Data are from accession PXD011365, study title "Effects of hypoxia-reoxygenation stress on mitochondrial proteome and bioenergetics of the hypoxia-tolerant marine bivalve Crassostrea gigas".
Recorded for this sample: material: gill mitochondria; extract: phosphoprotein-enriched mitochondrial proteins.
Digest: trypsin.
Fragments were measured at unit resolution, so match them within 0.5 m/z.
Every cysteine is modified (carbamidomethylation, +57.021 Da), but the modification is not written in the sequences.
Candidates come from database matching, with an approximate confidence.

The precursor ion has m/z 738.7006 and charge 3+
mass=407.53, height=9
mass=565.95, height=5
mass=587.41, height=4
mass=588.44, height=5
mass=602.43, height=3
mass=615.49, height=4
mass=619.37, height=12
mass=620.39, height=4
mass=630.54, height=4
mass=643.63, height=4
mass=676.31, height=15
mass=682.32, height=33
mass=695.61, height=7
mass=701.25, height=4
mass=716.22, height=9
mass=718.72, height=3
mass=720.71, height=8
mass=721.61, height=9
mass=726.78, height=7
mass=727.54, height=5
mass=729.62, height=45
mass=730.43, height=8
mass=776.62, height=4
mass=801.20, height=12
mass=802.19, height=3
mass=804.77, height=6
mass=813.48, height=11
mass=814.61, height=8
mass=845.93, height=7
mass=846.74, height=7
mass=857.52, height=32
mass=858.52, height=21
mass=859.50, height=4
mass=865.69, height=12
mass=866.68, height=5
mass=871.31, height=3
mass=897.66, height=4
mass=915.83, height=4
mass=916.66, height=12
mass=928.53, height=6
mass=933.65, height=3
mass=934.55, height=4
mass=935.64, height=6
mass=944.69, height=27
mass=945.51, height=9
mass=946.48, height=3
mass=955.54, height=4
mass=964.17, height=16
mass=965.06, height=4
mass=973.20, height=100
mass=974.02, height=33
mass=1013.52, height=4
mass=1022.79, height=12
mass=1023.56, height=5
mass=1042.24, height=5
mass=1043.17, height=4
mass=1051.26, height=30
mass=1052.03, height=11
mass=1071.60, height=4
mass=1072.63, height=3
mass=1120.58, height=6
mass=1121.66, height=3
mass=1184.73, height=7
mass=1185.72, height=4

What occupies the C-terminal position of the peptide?
Arginine, symbol R.

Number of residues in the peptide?
Peptide length = 21 residues.

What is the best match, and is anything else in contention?
IGVGGTELEVEAMDPTGHVFR
Estimated confidence: secure, 99%

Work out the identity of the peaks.
716.22 y6 | 813.48 y7 | 407.53 y7²⁺ | 928.53 y8 | 565.95 y10²⁺ | 630.54 y11²⁺ | 801.20 y14²⁺ | 865.69 y15²⁺ | 944.69 y17²⁺ | 973.20 y18²⁺ | 1022.79 y19²⁺ | 682.32 y19³⁺ | 1051.26 y20²⁺ | 955.54 b10 | 897.66 b18²⁺ | 964.17 y18-H2O²⁺

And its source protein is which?
Heat shock 70 kDa protein 12A (A0A8W8KRZ4), residues 663 to 683.

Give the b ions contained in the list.
b10 and b18.

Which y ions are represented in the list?
y6, y7, y8, y10, y11, y14, y15, y17, y18, y19 and y20.